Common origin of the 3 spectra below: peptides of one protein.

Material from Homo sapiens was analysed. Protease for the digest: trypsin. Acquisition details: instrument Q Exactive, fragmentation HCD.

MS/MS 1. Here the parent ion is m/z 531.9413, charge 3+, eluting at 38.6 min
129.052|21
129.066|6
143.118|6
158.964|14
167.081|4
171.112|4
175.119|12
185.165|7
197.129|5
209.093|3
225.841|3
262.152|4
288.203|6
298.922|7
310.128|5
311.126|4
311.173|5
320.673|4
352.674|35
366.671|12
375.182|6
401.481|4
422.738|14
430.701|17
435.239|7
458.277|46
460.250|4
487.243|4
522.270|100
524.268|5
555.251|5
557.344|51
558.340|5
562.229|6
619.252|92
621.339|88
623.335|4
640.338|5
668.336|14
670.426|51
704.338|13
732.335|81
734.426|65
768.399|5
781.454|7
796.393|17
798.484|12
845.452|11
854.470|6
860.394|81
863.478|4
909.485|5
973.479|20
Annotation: int GL-CO (143.118), int GL (171.112), y1 (175.119), y2 (288.203), b5 2+ (310.128), y5 2+ (311.173), b6 2+ (366.671), y7-H2O 2+ (422.738), b7 2+ (430.701), y3 (435.239), b8 2+ (487.243), y4 (522.270), b5-CH4SO (555.251), y5-CH4SO (557.344), b4 (562.229), b5 (619.252), y5 (621.339), b6-CH4SO (668.336), y6-CH4SO (670.426), a6 (704.338), b6 (732.335), y6 (734.426), b7-CH4SO (796.393), y7-CH4SO (798.484), y7-NH3 (845.452), b7 (860.394), b8-CH4SO (909.485), b8 (973.479)
Best match: M(ox)REEGLQLVSM(ox)IR [99%]

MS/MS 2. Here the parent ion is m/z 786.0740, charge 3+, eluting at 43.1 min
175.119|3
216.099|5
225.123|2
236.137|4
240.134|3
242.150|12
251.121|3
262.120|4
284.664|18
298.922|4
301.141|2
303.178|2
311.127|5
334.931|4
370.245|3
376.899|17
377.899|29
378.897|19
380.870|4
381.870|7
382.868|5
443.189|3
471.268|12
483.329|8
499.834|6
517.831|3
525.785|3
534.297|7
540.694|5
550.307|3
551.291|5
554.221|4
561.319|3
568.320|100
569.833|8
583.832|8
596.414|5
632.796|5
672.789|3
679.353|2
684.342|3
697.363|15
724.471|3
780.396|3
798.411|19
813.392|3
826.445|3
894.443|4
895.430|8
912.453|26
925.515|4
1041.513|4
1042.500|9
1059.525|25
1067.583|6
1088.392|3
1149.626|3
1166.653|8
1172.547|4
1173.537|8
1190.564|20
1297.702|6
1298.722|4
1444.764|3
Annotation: y1 (175.119), int NT (216.099), b2-NH3 (225.123), y5 2+ (236.137), b2 (242.150), int FN (262.120), y6 2+ (284.664), y3 (303.178), b3 (370.245), int DNNV (443.189), y5 (471.268), b4 (483.329), b9-NH3 2+ (525.785), b9 2+ (534.297), y6-NH3 (551.291), y6 (568.320), b10 2+ (583.832), b5 (596.414), y7-H2O (679.353), y7 (697.363), b6 (724.471), p-NH3 3+ (780.396), y8 (798.411), y9-H2O (894.443), y9-NH3 (895.430), y9 (912.453), y10-H2O (1041.513), y10-NH3 (1042.500), y10 (1059.525), b9 (1067.583), b10-NH3 (1149.626), b10 (1166.653), y11-H2O (1172.547), y11-NH3 (1173.537), y11 (1190.564), b11 (1297.702), b12 (1444.764)
Best match: LQKLLQDNNVMFNTEPPAGAR [99%]

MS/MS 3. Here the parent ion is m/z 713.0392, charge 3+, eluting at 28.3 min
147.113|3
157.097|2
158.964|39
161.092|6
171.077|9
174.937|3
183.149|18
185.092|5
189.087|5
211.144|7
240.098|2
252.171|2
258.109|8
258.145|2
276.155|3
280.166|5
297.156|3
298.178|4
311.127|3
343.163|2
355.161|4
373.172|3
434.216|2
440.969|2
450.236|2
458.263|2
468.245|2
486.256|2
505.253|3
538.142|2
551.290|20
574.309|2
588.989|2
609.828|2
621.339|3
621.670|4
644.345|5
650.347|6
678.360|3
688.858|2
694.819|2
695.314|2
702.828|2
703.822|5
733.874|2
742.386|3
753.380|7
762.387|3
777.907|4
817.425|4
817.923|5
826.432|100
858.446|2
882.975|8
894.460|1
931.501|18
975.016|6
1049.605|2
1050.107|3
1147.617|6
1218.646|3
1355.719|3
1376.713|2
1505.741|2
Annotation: y1 (147.113), int SP-CO (157.097), a2 (161.092), b2-H2O (171.077), int PI-CO (183.149), int SP (185.092), b2 (189.087), int PI (211.144), b3-H2O (258.109), y2-H2O (258.145), y2 (276.155), int SPI-H2O (280.166), int PAQ (297.156), int SPI (298.178), b4-H2O (355.161), b4 (373.172), int PAQH (434.216), y4-H2O (458.263), b5-H2O (468.245), b5 (486.256), int PAQHA (505.253), y10 2+ (574.309), y11 2+ (609.828), y17 3+ (621.339), y17 3+ iso1 (621.670), y18 3+ (650.347), y12 2+ (678.360), y13-NH3 2+ (733.874), y13 2+ (742.386), y14 2+ (777.907), y15-H2O 2+ (817.425), y15-NH3 2+ (817.923), y15 2+ (826.432), y16 2+ (882.975), y8 (894.460), y17 2+ (931.501), y18 2+ (975.016), y10 (1147.617), y11 (1218.646), y12 (1355.719)
Best match: TSSPIPAQHAPRPYASSLEK [99%]

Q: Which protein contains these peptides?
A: E3 ubiquitin-protein ligase RNF31 (RNF31, Q96EP0).

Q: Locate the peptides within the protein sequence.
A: TSSPIPAQHAPRPYASSLEK (435-454), MREEGLQLVSMIR (484-496), LQKLLQDNNVMFNTEPPAGAR (942-962).

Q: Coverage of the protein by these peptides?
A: 54 of 1072 residues covered (5%).